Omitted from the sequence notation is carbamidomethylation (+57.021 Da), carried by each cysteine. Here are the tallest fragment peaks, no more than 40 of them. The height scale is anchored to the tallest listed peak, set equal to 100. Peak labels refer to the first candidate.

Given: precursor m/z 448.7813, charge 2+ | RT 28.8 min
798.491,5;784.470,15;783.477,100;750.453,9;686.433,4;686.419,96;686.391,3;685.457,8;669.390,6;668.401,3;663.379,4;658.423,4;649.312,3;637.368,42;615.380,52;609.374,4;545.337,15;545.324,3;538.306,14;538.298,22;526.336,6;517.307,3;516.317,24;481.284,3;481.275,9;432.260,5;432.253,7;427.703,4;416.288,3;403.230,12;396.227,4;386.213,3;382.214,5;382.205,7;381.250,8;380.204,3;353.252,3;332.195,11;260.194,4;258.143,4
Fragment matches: y3 +GQK at 332.20; y4 +A at 403.23; y5 +I at 516.32; y6 +V at 615.38; y7 +A at 686.42; y8 +P at 783.48; b4 at 381.25; b8 at 750.45; y2-NH3 at 258.14; y7-NH3 at 669.39
Match: LPAVIAGQK (confidence 0.99)
Calculated mass: 895.5491 Da
Precursor error: -1.2 ppm
Bonds covered: 7 of 8
Protein: Electron transfer flavoprotein subunit beta (D1631_11605, A0A3M7TG19)
Location: 168-176
Organism: Chryseobacterium nematophagum
Precursor neutral mass: 895.548 Da
Order not shown by the fragments: G7-Q8

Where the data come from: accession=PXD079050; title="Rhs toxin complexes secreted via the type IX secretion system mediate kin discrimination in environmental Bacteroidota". Sample species: Chryseobacterium nematophagum. Sample details: material: culture supernatant (secreted proteins); time: overnight culture; extract: TCA precipitation. Cleaved with trypsin. Spectra from timsTOF HT.